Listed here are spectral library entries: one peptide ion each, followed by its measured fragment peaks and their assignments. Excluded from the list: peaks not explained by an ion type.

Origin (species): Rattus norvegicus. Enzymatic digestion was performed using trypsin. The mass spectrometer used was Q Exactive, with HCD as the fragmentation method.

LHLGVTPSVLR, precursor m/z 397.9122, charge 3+
143.118 67 int LG-CO
157.097 88 int GV
158.092 59 y1-NH3
159.113 32 int SV-CO
167.082 52 int PS-H2O
171.114 43 int LG
175.119 357 y1
183.113 65 int VT-H2O
185.092 83 int PS
187.108 53 int SV
199.108 28 int TP
201.124 31 int VT
223.155 185 a2
251.150 806 b2
266.150 66 int PSV-H2O
271.176 126 y2-NH3
284.160 78 int PSV
286.181 256 y5++
288.204 193 y2
308.171 66 int HLG
364.234 274 b3
370.245 35 y3-NH3
387.271 273 y3
407.240 124 int HLGV
421.254 293 b4
456.293 46 y4-H2O
474.303 983 y4
492.328 192 a5
520.323 369 b5
553.344 232 y5-H2O
571.355 999 y5
593.376 25 a6
603.361 96 b6-H2O
621.372 82 b6
810.484 26 y8-H2O
Confidence: 99%

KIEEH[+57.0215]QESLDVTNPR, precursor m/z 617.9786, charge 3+
173.128 130 int SL-CO
175.119 538 y1
201.122 61 int SL
242.185 77 b2
255.144 342 y2-NH3
259.092 64 int EE
272.171 343 y2
347.679 183 b5++
369.186 101 y3-NH3
386.215 168 y3
411.708 89 b6++
453.169 195 int EEH[+57.0215]
476.228 124 b7++
487.262 608 y4
581.233 119 int EEH[+57.0215]Q
586.332 815 y5
633.794 92 b10++
676.830 102 y11++
701.357 999 y6
796.866 66 y13-H2O++
797.364 88 y13-NH3++
805.871 222 y13++
806.374 313 y13++ M+1
814.438 248 y7
862.404 175 y14++
901.473 795 y8
1030.512 404 y9
1141.552 130 y10-NH3
1158.577 393 y10
Confidence: 90%